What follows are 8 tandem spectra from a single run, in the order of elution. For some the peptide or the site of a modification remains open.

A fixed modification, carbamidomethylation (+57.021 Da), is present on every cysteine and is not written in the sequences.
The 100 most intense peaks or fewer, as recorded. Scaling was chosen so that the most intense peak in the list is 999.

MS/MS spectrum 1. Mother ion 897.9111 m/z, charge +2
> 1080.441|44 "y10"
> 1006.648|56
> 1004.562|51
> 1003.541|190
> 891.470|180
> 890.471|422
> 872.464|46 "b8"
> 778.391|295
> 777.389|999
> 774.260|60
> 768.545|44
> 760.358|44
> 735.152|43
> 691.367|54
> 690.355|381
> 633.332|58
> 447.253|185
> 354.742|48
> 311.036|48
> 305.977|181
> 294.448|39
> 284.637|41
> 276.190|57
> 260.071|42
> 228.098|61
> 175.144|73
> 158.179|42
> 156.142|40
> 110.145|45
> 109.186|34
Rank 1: EKDVNKSASDDQSDQK via the M+1 peak
Estimated confidence: weak, 55%
Close rivals: none close

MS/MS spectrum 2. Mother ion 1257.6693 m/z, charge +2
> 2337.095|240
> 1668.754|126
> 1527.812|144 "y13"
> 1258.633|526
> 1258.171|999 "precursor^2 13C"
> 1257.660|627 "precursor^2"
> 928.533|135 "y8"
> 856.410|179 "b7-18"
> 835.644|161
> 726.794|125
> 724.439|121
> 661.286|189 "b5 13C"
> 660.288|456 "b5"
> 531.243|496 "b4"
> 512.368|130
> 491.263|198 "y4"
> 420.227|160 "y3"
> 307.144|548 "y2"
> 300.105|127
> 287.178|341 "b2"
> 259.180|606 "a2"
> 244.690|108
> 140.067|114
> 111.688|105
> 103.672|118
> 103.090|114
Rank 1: [+26.0157]-LFEDELTLDNLTRPQLVALCK
Estimated confidence: weak, 40%
Close rivals: none close

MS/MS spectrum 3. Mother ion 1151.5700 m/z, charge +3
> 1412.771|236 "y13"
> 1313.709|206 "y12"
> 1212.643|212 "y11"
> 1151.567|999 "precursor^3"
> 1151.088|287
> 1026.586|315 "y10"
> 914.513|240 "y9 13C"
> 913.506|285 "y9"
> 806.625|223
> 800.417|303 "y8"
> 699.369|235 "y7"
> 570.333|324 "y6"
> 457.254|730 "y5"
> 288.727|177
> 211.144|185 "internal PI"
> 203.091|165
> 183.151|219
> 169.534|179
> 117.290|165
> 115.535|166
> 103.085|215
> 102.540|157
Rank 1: QMDCN[+0.9840]WELHKEVGTTPIVTWLLTEIPAGGR
Estimated confidence: weak, 50%
Close rivals: QMDCNWELHKEVGTTPIVTWLLTEIPAGGR via the M+1 peak, very weak, 30%; Q[+0.9840]MDCNWELHKEVGTTPIVTWLLTEIPAGGR, very weak, 5%
The extra dalton could be deamidation or an isotope peak.

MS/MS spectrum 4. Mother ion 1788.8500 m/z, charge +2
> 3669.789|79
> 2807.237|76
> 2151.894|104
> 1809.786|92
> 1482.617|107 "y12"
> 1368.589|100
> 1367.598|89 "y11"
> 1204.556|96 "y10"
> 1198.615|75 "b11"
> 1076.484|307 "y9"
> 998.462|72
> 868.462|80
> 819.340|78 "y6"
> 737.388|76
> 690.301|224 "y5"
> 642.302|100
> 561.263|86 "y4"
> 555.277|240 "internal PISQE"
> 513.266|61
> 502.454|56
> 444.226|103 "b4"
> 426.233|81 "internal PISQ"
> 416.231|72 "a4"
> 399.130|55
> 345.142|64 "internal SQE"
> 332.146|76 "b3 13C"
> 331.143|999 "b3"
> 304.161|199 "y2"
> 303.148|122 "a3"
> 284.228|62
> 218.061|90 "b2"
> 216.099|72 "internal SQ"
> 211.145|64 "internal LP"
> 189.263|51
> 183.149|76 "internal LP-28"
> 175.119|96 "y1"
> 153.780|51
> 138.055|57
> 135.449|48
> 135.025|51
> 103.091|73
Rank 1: CGILPISQESLLLGDVAYYDYQGSLEEQEER via the M+2 peak
Estimated confidence: strong, 85%
Close rivals: none close

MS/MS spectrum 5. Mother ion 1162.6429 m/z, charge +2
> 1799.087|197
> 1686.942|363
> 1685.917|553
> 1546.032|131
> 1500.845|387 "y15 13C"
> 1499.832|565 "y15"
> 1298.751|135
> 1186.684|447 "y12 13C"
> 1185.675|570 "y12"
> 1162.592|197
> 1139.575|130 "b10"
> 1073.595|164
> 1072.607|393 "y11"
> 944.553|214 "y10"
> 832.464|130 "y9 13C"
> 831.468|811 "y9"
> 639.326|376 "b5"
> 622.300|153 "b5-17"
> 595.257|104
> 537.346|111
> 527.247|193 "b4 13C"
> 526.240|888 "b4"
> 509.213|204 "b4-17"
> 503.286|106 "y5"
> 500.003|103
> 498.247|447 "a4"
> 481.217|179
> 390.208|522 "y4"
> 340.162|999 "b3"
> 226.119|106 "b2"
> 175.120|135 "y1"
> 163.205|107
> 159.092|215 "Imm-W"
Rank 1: [+26.0157]-QANWLSVSNIIQLGGTIIGSAR
Estimated confidence: strong, 90%
Close rivals: none close

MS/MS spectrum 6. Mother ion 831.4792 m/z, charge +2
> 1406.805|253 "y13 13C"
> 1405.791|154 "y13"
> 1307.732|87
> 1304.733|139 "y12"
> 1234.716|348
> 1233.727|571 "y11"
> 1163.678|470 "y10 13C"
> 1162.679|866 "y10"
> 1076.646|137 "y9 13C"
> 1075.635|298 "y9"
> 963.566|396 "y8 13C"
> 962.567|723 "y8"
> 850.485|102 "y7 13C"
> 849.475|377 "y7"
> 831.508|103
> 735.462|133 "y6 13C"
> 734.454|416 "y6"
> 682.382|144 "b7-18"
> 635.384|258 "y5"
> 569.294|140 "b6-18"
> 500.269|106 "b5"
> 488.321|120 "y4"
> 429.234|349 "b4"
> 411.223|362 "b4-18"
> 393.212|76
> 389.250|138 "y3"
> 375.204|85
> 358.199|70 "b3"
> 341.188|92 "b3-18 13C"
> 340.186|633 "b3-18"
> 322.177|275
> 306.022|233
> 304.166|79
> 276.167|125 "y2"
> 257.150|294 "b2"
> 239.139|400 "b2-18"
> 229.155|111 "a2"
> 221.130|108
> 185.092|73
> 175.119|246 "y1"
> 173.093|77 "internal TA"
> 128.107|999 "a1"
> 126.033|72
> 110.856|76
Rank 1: [+42.0106]-LTTAASLLDVFVLTR
Estimated confidence: strong, 85%
Close rivals: none close

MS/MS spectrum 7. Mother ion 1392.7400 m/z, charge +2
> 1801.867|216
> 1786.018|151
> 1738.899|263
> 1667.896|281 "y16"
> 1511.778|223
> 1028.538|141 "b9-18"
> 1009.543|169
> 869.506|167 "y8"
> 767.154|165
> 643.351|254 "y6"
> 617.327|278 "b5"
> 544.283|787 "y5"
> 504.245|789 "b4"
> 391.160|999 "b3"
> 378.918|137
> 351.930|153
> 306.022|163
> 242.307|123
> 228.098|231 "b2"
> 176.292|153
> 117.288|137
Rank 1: [+26.0157]-SNYLLNTTIAGVEEADVVLLVGTNPR
Estimated confidence: weak, 40%
Close rivals: none close

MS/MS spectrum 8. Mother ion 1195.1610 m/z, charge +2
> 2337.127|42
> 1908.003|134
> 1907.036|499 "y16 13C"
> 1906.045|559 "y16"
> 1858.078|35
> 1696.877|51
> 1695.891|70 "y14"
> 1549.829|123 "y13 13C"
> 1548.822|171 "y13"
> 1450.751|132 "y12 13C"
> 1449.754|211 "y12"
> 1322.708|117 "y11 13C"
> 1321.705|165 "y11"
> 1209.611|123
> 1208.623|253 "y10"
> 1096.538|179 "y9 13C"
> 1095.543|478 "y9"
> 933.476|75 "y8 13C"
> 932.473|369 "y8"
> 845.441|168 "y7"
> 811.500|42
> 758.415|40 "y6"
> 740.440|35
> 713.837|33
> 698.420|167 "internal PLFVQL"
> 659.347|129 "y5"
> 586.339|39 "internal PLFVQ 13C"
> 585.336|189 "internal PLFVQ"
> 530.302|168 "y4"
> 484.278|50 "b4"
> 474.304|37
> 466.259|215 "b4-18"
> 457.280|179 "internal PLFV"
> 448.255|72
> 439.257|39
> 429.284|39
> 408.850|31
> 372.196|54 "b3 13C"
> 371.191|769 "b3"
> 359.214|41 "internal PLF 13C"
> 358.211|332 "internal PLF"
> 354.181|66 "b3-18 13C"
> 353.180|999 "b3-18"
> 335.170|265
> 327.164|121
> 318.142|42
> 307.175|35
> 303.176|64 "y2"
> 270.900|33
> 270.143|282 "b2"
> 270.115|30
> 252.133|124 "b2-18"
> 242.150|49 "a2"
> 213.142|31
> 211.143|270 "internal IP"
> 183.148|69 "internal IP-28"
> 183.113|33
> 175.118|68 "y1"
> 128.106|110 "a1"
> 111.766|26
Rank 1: [+42.0106]-LNTIPLFVQLLYSSVENIQR
Estimated confidence: strong, 85%
Close rivals: none close

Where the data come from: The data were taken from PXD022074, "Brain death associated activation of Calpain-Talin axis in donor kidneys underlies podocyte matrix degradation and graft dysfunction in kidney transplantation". The sample derives from Homo sapiens. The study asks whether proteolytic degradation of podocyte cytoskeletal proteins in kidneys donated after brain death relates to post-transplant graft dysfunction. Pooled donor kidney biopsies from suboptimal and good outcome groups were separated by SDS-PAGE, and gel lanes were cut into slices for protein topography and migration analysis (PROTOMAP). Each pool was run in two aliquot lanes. Sample conditions: run type: fraction series; material: kidney cortex biopsy, pooled; fraction: gel slice 09. Cleaved with trypsin. Source instrument: Q Exactive HF.